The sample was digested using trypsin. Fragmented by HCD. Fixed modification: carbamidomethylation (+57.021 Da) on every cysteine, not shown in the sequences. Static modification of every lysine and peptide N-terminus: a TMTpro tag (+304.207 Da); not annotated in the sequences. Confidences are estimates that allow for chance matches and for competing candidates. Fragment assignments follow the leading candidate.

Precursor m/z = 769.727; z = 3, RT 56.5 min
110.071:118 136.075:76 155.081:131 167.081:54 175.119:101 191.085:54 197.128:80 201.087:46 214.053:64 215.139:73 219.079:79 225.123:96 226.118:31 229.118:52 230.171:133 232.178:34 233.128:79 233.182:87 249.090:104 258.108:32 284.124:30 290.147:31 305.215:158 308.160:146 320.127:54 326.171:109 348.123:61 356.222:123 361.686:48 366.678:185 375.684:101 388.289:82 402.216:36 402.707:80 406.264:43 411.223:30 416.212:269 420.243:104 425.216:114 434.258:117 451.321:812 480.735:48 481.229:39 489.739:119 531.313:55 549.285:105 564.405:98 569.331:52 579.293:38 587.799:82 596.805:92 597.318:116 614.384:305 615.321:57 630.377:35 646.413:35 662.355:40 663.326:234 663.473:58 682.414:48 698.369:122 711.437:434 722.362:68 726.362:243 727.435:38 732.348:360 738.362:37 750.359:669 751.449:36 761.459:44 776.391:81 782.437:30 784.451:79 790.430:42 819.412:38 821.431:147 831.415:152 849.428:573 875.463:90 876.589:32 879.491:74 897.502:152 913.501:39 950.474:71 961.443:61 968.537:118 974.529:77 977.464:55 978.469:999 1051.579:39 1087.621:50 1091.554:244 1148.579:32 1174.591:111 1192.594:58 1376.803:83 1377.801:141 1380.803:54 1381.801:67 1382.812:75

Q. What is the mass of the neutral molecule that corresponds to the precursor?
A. 2306.159 Da, which is the difference m/z − 1.00728 multiplied by 3.

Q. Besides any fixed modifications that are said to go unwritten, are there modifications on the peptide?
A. Yes. Modification entry: oxidation on M9.

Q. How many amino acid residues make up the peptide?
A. It has 15 residues.

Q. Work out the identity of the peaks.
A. 451.321 is y1 | 614.384 is y2 | 711.437 is y3 | 356.222 is y3++ | 897.502 is y5 | 968.537 is y6 | 420.243 is b1 | 549.285 is b2 | 663.326 is b3 | 750.359 is b4 | 849.428 is b5 | 978.469 is b6 | 1091.554 is b7 | 1192.594 is b8 | 879.491 is y5-H2O | 1051.579 is y7-CH4SO | 732.348 is b4-H2O | 831.415 is b5-H2O | 961.443 is b6-NH3 | 1174.591 is b8-H2O | 722.362 is a4 | 821.431 is a5 | 950.474 is a6 | 155.081 is int(GP) | 191.085 is int(M[+15.9949]A-CO) | 197.128 is int(LT-H2O) | 201.087 is int(AE) | 215.139 is int(LT) | 219.079 is int(M[+15.9949]A) | 229.118 is int(VE) | 249.090 is int(TM[+15.9949]) | 258.108 is int(AEG) | 284.124 is int(EGP) | 320.127 is int(TM[+15.9949]A) | 348.123 is int(M[+15.9949]AE) | 136.075 is imm(Y) | 305.215 is cleaved tag

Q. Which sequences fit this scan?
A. DENSVELTM[+15.9949]AEGPYK
Assignment confidence: 0.99

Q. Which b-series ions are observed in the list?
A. b1, b2, b3, b4, b5, b6, b7 and b8.

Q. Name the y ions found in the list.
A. y1, y2, y3, y5 and y6.